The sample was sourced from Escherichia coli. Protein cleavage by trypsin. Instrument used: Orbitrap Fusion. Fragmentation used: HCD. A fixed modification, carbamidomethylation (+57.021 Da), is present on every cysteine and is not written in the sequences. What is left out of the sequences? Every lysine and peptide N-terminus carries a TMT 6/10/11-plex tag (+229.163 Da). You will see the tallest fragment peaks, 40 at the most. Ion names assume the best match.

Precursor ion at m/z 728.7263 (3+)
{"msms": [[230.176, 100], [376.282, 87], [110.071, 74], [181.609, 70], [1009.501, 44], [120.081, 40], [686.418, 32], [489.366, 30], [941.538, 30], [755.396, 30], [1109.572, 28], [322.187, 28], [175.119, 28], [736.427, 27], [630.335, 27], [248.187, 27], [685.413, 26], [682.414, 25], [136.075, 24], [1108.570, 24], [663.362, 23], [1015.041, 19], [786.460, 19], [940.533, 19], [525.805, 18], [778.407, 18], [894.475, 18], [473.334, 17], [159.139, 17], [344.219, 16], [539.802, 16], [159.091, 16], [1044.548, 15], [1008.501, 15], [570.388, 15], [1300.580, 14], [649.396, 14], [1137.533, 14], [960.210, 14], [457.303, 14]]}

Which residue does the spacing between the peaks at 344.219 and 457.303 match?
gap=113.084; residue=leucine or isoleucine (L/I); residue mass=113.084

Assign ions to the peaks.
- y1+ +R, 175.119
- y8+, 1008.501
- b1+ +N, 344.219
- b2+ +I, 457.303
- b3+ +I, 570.388
- b4+ +D, 685.413
- b5+ +T, 786.460
- b7+ +PG, 940.533
- imm. H, 110.071
- imm. F, 120.081

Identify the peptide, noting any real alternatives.
* NIIDTPGHVDFTIEVER: 99%

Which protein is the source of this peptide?
Elongation factor G (fusA, P0A6N0), residues 85 to 101.

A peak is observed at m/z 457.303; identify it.
m/z 457.303 is b2+: the first 2 residues (NI), charge 1+.